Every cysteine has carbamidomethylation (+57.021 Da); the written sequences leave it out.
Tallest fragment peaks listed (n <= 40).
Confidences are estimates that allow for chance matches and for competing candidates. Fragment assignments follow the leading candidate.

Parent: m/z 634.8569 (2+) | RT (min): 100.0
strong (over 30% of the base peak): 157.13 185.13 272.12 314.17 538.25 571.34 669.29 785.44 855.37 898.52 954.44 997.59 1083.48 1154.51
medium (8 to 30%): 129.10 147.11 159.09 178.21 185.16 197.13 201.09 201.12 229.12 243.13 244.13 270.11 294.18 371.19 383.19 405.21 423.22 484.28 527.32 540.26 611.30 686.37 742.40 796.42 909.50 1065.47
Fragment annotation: 147.11 = y1, 571.34 = y5, 686.37 = y6, 785.44 = y7, 898.52 = y8, 997.59 = y9, 272.12 = b3, 371.19 = b4, 484.28 = b5, 129.10 = y1-H2O, 244.13 = a3
Sequence: DGVVLVDPDLVK
Estimated confidence: 99%
Mods: none | Elemental formula: C57H97N13O19 | Theoretical neutral mass: 1267.7024 Da | Precursor error: -2.5 ppm | Cleavages seen: 6 of 11 | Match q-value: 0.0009 | From protein: S-arrestin (SAG, P10523) | Protein positions: 46-57 | Organism: Homo sapiens | Specificity: one end was not made by the enzyme

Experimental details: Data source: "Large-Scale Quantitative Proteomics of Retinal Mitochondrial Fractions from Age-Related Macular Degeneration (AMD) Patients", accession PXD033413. Source organism: Homo sapiens. Recorded for this sample: material: retinal pigment epithelium, organelle-enriched fraction; clinical group: early AMD (Minnesota Grading System stage 2). The enzyme used for digestion was trypsin. These spectra were measured on Orbitrap Fusion Lumos.